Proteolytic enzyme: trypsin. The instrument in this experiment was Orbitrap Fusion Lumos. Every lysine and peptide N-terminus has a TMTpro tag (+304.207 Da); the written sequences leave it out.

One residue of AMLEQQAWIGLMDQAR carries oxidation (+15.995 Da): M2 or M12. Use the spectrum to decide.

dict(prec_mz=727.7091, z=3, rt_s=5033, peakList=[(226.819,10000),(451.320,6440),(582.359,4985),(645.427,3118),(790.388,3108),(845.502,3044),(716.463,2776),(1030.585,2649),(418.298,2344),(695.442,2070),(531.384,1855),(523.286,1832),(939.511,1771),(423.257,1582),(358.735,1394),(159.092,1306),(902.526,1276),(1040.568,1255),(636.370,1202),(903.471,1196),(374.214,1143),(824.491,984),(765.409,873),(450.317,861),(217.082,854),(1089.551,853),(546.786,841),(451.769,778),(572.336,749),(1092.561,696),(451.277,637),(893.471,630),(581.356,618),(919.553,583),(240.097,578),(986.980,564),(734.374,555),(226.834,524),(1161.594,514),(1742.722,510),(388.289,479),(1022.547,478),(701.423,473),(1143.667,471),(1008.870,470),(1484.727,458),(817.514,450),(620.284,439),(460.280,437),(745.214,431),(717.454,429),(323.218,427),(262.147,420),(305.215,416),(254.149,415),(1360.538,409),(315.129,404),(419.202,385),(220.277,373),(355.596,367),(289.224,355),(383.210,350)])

With the modification at M2, the peptide reads AM(ox)LEQQAWIGLMDQAR. Localization to M2 is in line with b2 at 523.286, b3 at 636.370 and y7 at 790.388; localization to M12 is not.

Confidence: very strong, 99%
Ions assigned:
y3: 374.214
y5: 620.284
y7: 790.388
y8: 903.471
y9: 1089.551
b2: 523.286
b3: 636.370
b4: 765.409
b5: 893.471
b7: 1092.561
imm W: 159.092
whole tag: 305.215
Another precursor seems to contribute: IINAEGQLTDELMK, 3+, precursor 728.41. Ions: y1 451.320, b2 531.384, y2 582.359, b3 645.427, y3 695.442, b4 716.463, y4 824.491, b5 845.502, b6 902.526, y5 939.511, b7 1030.585, y6 1040.568, b8 1143.667